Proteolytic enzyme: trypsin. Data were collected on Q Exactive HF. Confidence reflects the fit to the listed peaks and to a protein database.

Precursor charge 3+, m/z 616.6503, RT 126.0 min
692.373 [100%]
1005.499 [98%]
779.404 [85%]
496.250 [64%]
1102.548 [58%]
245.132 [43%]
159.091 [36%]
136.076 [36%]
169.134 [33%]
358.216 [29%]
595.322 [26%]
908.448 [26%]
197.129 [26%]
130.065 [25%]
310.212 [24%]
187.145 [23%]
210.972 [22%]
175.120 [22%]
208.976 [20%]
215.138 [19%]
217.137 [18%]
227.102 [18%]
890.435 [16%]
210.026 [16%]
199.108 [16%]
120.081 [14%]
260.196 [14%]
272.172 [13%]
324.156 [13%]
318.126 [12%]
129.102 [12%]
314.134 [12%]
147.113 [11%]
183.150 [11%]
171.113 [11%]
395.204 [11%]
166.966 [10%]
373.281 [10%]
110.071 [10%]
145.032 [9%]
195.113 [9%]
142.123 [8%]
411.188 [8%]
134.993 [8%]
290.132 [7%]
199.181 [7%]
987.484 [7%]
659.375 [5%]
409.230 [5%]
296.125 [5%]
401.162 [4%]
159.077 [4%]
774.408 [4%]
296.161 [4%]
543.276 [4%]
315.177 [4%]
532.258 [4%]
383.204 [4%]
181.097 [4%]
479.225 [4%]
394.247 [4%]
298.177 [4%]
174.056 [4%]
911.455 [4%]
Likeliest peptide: ITIMWTPPESPVTGYR (prob. 0.99)
Formula: C85H130N20O24S | Precursor mass error: +0.2 ppm | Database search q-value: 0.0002 | Residues whose order the peaks leave open: I1-T2, I3-T6, G14-Y15
Explained peaks:
175.120 y1
395.204 y3
496.250 y4
595.322 y5
692.373 y6
779.404 y7
908.448 y8
1005.499 y9
1102.548 y10
215.138 b2
479.225 y4-NH3
890.435 y8-H2O
987.484 y9-H2O
197.129 b2-H2O
310.212 b3-H2O
187.145 a2
159.077 int TG
171.113 int TP-CO
181.097 int TP-H2O
195.113 int PP
199.108 int TP
217.137 int IM-CO
227.102 int PE
245.132 int IM
290.132 int MW-CO
296.125 int PES-H2O
296.161 int TPP
298.177 int PVT
314.134 int PES
318.126 int MW
324.156 int PPE
411.188 int PPES
532.258 int TIMW
136.076 imm(Y)
159.091 imm(W)